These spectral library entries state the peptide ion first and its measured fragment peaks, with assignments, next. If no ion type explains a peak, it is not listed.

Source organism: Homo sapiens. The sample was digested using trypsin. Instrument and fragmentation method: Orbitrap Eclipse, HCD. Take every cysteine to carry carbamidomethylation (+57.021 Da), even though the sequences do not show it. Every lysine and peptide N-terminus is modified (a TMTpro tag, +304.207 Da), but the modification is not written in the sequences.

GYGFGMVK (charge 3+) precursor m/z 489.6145
pic 120.080 / 2664 (imm. F)
pic 305.213 / 1688 (cleaved tag)
pic 362.235 / 674 (b1)
pic 451.318 / 9999 (y1)
pic 497.303 / 505 (a2)
pic 525.298 / 638 (b2)
pic 550.387 / 3466 (y2)
pic 582.319 / 3851 (b3)
pic 701.391 / 963 (a4)
pic 729.386 / 1049 (b4)
pic 738.448 / 454 (y4)
pic 786.407 / 5217 (b5)
pic 889.453 / 521 (a6)
pic 917.447 / 818 (b6)
Assignment confidence: 0.99